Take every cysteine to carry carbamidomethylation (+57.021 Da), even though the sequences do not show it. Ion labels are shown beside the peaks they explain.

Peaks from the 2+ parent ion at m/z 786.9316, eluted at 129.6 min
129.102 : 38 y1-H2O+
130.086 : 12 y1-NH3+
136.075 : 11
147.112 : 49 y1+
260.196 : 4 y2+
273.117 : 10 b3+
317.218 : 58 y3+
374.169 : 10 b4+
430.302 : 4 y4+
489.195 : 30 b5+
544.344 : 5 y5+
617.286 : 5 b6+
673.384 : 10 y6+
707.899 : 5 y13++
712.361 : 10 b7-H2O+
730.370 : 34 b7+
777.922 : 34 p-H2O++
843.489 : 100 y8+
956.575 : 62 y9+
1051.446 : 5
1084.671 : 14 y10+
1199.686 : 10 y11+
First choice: TGNTDKLGLENIGIK (almost certain)
Modified residues: none
Precursor error: -2.1 ppm
Share of listed intensity explained: 97%
Backbone bonds with an ion: 12 of 14
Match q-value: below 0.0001
Protein: Soluble pyridine nucleotide transhydrogenase (sthA, Q88KY8)
Precursor neutral mass: 1571.849 Da
Order not shown by the fragments: T1-G2, G8-L9

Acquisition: The sample under study is from Pseudomonas putida KT2440. The protein sample was treated with trypsin for digestion. Data acquired on LTQ Orbitrap XL.